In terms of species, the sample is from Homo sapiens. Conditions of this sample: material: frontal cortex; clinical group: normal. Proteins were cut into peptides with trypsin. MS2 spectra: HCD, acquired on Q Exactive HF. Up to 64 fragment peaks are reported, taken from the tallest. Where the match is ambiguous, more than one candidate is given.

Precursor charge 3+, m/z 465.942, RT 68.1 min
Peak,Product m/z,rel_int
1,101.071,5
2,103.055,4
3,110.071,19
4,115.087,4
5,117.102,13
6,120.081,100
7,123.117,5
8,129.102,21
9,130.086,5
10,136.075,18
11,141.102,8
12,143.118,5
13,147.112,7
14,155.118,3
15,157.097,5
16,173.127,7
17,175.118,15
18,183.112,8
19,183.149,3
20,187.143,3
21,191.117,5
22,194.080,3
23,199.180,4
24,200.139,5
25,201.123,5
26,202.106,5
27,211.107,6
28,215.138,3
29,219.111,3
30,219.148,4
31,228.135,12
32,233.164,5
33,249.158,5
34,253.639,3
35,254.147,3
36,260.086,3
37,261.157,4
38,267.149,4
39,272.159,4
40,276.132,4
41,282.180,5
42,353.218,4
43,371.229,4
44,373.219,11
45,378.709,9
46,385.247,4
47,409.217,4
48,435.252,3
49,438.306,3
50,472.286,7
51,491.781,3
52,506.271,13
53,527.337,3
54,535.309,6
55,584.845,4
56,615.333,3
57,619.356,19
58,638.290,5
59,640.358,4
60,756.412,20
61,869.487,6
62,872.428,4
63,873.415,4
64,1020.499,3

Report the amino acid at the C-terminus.
The residue is arginine (R).

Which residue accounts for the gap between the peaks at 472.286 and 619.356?
Gap: 147.070 | Match: phenylalanine (F) | Residue mass: 147.068

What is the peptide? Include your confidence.
1. VQVSLLHFVPTR (0.99)

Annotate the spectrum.
ion	m/z
Imm-Q	101.071
Imm-H	110.071
Imm-F	120.081
SL-CO internal	173.127
y1	175.118
SL-H2O internal	183.112
a2	200.139
SL internal	201.123
b2-NH3	211.107
b2	228.135
y3	373.219
y6++	378.709
y7++	435.252
y4	472.286
y9++	535.309
y10++	584.845
y5	619.356
y11-NH3++	640.358
y6	756.412

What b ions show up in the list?
b2.

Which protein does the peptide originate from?
Myelin-associated glycoprotein (MAG, P20916), residues 197 to 208.

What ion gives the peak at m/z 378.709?
m/z 378.709 is labelled y6++, which refers to the last 6 residues (HFVPTR), charge 2+.